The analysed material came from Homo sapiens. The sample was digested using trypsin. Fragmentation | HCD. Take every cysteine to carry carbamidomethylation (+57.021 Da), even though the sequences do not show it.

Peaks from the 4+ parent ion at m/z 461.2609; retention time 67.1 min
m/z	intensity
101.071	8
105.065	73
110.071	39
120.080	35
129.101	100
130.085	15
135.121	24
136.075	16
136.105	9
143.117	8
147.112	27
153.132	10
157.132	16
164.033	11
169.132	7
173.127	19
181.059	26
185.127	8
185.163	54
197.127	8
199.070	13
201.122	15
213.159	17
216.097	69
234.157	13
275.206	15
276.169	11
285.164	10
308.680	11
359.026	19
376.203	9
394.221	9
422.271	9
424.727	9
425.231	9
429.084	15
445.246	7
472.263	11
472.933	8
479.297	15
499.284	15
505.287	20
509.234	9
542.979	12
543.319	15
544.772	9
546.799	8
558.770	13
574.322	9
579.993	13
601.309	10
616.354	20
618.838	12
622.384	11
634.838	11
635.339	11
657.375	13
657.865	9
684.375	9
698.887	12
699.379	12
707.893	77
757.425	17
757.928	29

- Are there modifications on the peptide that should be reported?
  Modifications to report: none.

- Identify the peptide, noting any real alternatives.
  SQIVTNVRNTIHGFKK - confident

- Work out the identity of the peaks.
  101.071  imm Q
110.071  imm H
120.080  imm F
129.101  y1-H2O
130.085  y1-NH3
147.112  y1
199.070  b2-NH3
216.097  b2
275.206  y2
308.680  y5²⁺
422.271  y3
472.263  y12³⁺
479.297  y4
505.287  y13³⁺
542.979  y14³⁺
616.354  y5
657.375  y11²⁺
698.887  y12-H2O²⁺
699.379  y12-NH3²⁺
707.893  y12²⁺
757.425  y13²⁺
757.928  y13²⁺+i

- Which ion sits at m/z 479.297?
  The signal at m/z 479.297 is annotated y4: the last 4 residues (GFKK), charge 1+.

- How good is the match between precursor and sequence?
  Calc. m/z 461.2641, error -6.9 ppm.